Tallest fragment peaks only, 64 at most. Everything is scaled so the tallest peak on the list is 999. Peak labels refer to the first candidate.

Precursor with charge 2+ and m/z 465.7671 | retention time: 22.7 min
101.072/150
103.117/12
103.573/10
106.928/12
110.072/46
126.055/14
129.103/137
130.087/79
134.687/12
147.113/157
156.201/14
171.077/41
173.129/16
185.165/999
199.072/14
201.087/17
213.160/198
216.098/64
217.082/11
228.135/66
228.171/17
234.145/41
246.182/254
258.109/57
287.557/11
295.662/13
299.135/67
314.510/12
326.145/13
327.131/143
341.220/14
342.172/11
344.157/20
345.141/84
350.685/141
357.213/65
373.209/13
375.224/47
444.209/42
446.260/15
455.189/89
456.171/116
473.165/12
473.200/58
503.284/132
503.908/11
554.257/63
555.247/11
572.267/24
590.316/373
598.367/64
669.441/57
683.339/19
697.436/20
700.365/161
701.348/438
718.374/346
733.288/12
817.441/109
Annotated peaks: 147.113 -> y1+ +K; 246.182 -> y2+ +V; 375.224 -> y3+ +E; 446.260 -> y4+ +A; 503.284 -> y5+ +G; 590.316 -> y6+ +S; 295.662 -> y6++; 718.374 -> y7+ +Q; 817.441 -> y8+ +V; 213.160 -> b2+ +LV; 341.220 -> b3+ +Q; 129.103 -> y1-H2O+; 130.087 -> y1-NH3+; 228.171 -> y2-H2O+; 357.213 -> y3-H2O+; 700.365 -> y7-H2O+; 701.348 -> y7-NH3+; 350.685 -> y7-H2O++; 185.165 -> a2+; 201.087 -> internal AE; 216.098 -> internal QS; 228.135 -> internal VQ; 258.109 -> internal GAE; 344.157 -> internal QSGA; 345.141 -> internal SGAE; 101.072 -> Q immonium
Leading candidate: LVQSGAEVK (almost certain, 99%)
PTMs: none; Error: +1.6 ppm; Share of listed intensity explained: 79%; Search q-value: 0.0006; Precursor neutral mass: 929.520 Da; Termini: one end was not made by the enzyme; Residues the ladder does not order: none

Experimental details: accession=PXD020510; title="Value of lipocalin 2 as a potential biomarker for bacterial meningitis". This sample is of Homo sapiens origin. Recorded for this sample: material: cerebrospinal fluid. The protein sample was treated with trypsin for digestion. The data come from Q Exactive HF.